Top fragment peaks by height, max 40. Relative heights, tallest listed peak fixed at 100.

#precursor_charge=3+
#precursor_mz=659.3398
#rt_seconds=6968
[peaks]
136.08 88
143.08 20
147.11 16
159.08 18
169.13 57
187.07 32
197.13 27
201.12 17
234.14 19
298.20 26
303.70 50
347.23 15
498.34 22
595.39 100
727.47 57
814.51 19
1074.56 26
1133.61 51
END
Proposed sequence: GEEPVISMGFDSPLAVLSK
Assignment confidence: probable
Modifications: none | Precursor mass error: +0.2 ppm | Share of listed intensity explained: 34% | Bond coverage: 7 of 18 | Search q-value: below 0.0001 | Stretches of unproven order: G1-E2, E3-M8, G9-D11, P13-V16
Explained peaks:
y1: 147.11
a2: 159.08
b2: 187.07
y2: 234.14
y3: 347.23
y7: 727.47
y8: 814.51
y11: 1133.61

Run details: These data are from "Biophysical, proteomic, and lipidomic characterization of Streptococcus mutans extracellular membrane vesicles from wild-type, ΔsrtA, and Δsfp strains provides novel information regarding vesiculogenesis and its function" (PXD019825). The sample derives from Streptococcus mutans serotype C. The sample: material: cytoplasmic membrane; medium: Terleckyj defined medium; genotype: srtA deletion. Protein digestion was performed with trypsin. Note that the instrument was Q Exactive HF.